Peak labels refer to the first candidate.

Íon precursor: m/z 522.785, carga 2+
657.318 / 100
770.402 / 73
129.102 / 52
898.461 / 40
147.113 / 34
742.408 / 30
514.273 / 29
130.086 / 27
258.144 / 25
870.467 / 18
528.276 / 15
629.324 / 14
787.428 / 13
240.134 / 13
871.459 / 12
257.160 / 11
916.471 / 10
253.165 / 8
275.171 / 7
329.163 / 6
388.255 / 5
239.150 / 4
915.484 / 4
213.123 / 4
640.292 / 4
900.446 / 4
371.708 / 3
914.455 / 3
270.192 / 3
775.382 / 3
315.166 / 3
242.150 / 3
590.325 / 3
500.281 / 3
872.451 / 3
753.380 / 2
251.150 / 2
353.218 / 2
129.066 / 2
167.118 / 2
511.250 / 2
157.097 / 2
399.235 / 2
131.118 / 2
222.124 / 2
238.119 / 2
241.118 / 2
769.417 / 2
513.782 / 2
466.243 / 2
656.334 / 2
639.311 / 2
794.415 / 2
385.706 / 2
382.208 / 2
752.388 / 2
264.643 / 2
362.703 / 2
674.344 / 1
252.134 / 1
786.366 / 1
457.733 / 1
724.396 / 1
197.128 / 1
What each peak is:
129.102 y1-H2O
130.086 y1-NH3
147.113 y1
242.150 internal-LQ
253.165 b2-NH3
257.160 y2-H2O
258.144 y2-NH3
264.643 b4++
270.192 b2
275.171 y2
329.163 b5++
382.208 b3-NH3
385.706 b6++
388.255 y3
399.235 b3
457.733 y7-NH3++
466.243 y7++
500.281 a4
511.250 b4-NH3
513.782 parent-H2O++
514.273 parent-NH3++
528.276 b4
629.324 a5
639.311 b5-H2O
640.292 b5-NH3
657.318 b5
742.408 a6
752.388 b6-H2O
753.380 b6-NH3
770.402 b6
775.382 y6
870.467 a7
898.461 b7
914.455 y7-NH3
Shortlist:
- IREEELQK - 99%
PTMs: none; Intensity explained: 83%; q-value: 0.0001

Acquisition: Biological source: Marchantia polymorpha. Digest: trypsin. Spectra from Orbitrap Exploris 480, fragmentation method HCD.